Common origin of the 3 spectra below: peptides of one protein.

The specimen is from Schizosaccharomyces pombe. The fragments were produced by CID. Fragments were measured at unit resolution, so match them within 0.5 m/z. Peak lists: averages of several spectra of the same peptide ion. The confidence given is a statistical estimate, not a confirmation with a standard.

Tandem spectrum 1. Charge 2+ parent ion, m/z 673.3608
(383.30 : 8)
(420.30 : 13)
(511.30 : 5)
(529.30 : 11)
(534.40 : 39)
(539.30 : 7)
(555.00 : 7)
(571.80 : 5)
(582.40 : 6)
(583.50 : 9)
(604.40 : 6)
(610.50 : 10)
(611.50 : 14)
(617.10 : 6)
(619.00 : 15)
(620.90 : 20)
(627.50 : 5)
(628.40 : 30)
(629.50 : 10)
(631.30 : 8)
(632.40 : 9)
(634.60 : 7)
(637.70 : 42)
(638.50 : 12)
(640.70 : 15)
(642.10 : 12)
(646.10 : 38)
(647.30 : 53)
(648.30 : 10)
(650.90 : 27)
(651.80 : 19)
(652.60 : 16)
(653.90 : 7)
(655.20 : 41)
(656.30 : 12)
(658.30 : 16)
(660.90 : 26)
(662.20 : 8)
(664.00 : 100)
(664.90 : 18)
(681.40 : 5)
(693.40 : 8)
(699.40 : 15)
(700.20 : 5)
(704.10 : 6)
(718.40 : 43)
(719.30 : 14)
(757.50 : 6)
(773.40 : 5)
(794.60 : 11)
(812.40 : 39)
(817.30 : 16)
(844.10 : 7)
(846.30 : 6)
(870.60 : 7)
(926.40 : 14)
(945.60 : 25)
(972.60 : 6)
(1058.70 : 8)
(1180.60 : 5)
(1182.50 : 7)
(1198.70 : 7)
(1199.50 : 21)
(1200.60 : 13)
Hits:
  DATLQVAINC[Carbamidomethyl]IK: very high
Annotated peaks:
mz,ion
383.30,b4-H2O
420.30,y3
511.30,b5-H2O
529.30,b5
534.40,y4
628.40,b6
629.50,b6 iso1
647.30,y5
648.30,y5 iso1
664.00,precursor-H2O 2+
681.40,b7-H2O
699.40,b7
718.40,y6
719.30,y6 iso1
812.40,b8
817.30,y7
926.40,b9
945.60,y8
1058.70,y9
1182.50,b11-NH3
1199.50,b11
1200.60,b11 iso1

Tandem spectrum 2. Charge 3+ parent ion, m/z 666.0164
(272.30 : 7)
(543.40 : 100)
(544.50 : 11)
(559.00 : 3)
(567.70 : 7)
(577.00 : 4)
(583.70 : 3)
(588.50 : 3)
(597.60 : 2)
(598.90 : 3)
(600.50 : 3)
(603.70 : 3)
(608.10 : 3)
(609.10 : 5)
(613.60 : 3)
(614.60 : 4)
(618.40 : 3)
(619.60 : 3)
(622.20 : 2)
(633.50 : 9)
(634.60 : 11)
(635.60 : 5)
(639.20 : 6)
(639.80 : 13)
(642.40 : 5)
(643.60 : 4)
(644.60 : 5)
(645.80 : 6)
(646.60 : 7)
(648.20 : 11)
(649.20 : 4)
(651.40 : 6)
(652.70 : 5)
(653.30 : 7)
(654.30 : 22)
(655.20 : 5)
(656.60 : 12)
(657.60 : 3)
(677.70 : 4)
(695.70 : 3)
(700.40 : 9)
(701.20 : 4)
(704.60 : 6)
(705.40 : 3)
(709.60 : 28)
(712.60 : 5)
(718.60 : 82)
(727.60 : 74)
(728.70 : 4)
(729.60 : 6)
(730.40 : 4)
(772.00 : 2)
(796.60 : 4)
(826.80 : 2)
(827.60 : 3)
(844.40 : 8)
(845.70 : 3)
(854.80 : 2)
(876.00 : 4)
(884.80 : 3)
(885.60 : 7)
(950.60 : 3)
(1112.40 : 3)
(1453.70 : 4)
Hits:
  ASLLEHLGETTDSVPSAIR: very high
Annotated peaks:
mz,ion
543.40,y5
544.50,y5 iso1
577.00,b11 2+
588.50,y11 2+
633.50,b6-H2O
634.60,b12 2+
642.40,y6
651.40,b6
718.60,b14-H2O 2+
727.60,b14 2+
729.60,y7
844.40,y8
950.60,b9
1453.70,b14

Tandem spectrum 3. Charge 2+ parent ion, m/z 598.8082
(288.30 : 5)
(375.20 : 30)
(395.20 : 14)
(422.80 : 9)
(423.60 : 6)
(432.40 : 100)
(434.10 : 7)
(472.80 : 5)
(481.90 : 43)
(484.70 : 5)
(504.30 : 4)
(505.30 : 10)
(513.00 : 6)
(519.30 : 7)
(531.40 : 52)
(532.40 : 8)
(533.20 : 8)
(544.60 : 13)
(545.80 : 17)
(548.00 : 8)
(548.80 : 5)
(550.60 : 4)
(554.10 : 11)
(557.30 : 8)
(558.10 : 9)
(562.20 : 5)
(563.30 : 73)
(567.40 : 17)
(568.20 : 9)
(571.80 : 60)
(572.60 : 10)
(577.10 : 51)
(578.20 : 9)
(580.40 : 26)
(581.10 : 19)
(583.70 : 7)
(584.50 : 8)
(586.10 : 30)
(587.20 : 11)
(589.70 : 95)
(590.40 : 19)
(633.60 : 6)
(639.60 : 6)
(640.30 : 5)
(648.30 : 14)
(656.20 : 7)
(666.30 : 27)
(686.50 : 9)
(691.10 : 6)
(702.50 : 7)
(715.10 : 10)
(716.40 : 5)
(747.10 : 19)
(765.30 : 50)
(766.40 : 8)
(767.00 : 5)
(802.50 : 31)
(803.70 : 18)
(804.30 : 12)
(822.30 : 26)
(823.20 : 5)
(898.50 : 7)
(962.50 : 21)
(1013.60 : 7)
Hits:
  AYC[Carbamidomethyl]SIAVGSIR: very high
Annotated peaks:
mz,ion
288.30,y2
375.20,y3
395.20,b3
432.40,y4
481.90,y9 2+
531.40,y5
532.40,y5 iso1
563.30,y10 2+
584.50,y6-H2O
589.70,precursor-H2O 2+
648.30,b6-H2O
666.30,b6
765.30,b7
766.40,b7 iso1
802.50,y8
804.30,b8-H2O
822.30,b8
823.20,b8 iso1
962.50,y9

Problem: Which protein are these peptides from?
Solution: Superkiller protein 3 (ski3, O94474).

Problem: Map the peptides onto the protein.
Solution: DATLQVAINCIK (909-920), AYCSIAVGSIR (1005-1015), ASLLEHLGETTDSVPSAIR (1084-1102).

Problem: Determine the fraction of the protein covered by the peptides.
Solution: 3%, that is 42 of 1389 residues.